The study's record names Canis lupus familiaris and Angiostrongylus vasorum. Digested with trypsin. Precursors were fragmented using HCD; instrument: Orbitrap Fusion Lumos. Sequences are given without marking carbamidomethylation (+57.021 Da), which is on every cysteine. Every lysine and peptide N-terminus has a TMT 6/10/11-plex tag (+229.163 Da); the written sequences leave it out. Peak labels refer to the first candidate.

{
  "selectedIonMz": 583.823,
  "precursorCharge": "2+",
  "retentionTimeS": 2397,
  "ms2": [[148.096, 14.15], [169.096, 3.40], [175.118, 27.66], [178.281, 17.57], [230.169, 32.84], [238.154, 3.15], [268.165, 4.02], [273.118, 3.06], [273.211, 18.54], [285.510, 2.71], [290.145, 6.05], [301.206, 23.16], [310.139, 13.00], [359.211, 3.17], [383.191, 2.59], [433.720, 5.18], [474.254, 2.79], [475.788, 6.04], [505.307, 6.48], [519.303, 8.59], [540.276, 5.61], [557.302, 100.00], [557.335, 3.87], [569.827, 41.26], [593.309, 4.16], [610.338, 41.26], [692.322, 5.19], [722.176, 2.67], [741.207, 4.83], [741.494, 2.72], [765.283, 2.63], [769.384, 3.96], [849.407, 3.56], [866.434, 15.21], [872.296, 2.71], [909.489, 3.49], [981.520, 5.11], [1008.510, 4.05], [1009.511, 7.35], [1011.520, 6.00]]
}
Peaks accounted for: 175.12 y1, 290.15 y2, 557.30 y5, 769.38 y7, 866.43 y8, 433.72 y8++, 301.21 b1, 610.34 b4, 273.12 y2-NH3, 540.28 y5-NH3, 849.41 y8-NH3, 273.21 a1, 169.10 int PA, 268.17 int PAV, 310.14 int PPD, 383.19 int DPAV, 230.17 whole tag
ID: APPDPAVDR (0.99)
Modified residues: only the fixed ones
Elemental formula: C48[13C]4H84N13[15N]O16
Calculated mass: 1165.6294 Da
Matched intensity: 66%
Bond coverage: 5 of 8
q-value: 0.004
Specificity: one end was not made by the enzyme
Order taken from the database: P3-D4, P5-V7